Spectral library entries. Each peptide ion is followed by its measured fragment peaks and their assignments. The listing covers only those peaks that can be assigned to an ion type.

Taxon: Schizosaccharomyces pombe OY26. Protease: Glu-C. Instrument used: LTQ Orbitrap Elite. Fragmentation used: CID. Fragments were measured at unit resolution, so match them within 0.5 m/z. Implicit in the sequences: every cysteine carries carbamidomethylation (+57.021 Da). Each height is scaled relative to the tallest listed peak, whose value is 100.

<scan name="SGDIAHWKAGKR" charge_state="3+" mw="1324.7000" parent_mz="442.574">
<peaks>
  <p moz="144.92" abundance="7" ann="b2"/>
  <p moz="175.01" abundance="7" ann="y1"/>
  <p moz="260.02" abundance="24" ann="b3"/>
  <p moz="360.04" abundance="10" ann="y3"/>
  <p moz="373.56" abundance="20" ann="y6++"/>
  <p moz="394.71" abundance="19" ann="y10+++"/>
  <p moz="477.43" abundance="100" ann="y8++"/>
  <p moz="533.82" abundance="63" ann="y9++"/>
  <p moz="559.35" abundance="8" ann="y5"/>
  <p moz="560.31" abundance="4" ann="y5 M+1"/>
  <p moz="576.53" abundance="10" ann="b11++"/>
  <p moz="581.19" abundance="7" ann="b6"/>
  <p moz="591.46" abundance="95" ann="y10++"/>
  <p moz="619.84" abundance="39" ann="y11++"/>
  <p moz="745.35" abundance="9" ann="y6"/>
  <p moz="746.35" abundance="5" ann="y6 M+1"/>
</peaks>
</scan>
How sure: 0.99

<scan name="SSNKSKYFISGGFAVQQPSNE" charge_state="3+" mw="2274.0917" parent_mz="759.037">
<peaks>
  <p moz="262.16" abundance="11" ann="y2"/>
  <p moz="428.16" abundance="10" ann="y4-H2O"/>
  <p moz="429.13" abundance="21" ann="y4-NH3"/>
  <p moz="446.20" abundance="100" ann="y4"/>
  <p moz="447.20" abundance="18" ann="y4 M+1"/>
  <p moz="556.19" abundance="20" ann="y5-H2O"/>
  <p moz="574.23" abundance="14" ann="y5"/>
  <p moz="684.31" abundance="12" ann="y6-H2O"/>
  <p moz="787.51" abundance="35" ann="b15++"/>
  <p moz="915.30" abundance="62" ann="b17++"/>
  <p moz="942.49" abundance="10" ann="b8"/>
  <p moz="1007.98" abundance="48" ann="b19++"/>
  <p moz="1055.67" abundance="13" ann="b9"/>
  <p moz="1056.57" abundance="6" ann="b9 M+1"/>
  <p moz="1064.86" abundance="33" ann="b20++"/>
  <p moz="1220.51" abundance="10" ann="y12"/>
</peaks>
</scan>
How sure: 0.99

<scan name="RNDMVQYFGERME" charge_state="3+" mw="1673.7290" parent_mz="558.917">
<peaks>
  <p moz="384.82" abundance="15" ann="y6++"/>
  <p moz="435.20" abundance="6" ann="y3"/>
  <p moz="445.23" abundance="91" ann="b7-H2O++"/>
  <p moz="454.22" abundance="35" ann="b7++"/>
  <p moz="466.22" abundance="18" ann="y7++ or b11+++"/>
  <p moz="517.20" abundance="16" ann="b4"/>
  <p moz="518.93" abundance="16" ann="b8-H2O++"/>
  <p moz="527.71" abundance="41" ann="b8++"/>
  <p moz="530.32" abundance="69" ann="y8++"/>
  <p moz="564.26" abundance="9" ann="y4"/>
  <p moz="603.21" abundance="4" ann="y5-H2O"/>
  <p moz="616.29" abundance="15" ann="b5"/>
  <p moz="621.22" abundance="100" ann="y5"/>
  <p moz="622.22" abundance="9" ann="y5 M+1"/>
  <p moz="698.91" abundance="32" ann="b11++"/>
  <p moz="744.36" abundance="23" ann="b6"/>
  <p moz="745.34" abundance="6" ann="b6 M+1"/>
  <p moz="764.51" abundance="64" ann="b12++"/>
  <p moz="768.35" abundance="33" ann="y6"/>
  <p moz="907.31" abundance="21" ann="b7"/>
  <p moz="931.40" abundance="15" ann="y7"/>
</peaks>
</scan>
How sure: 0.99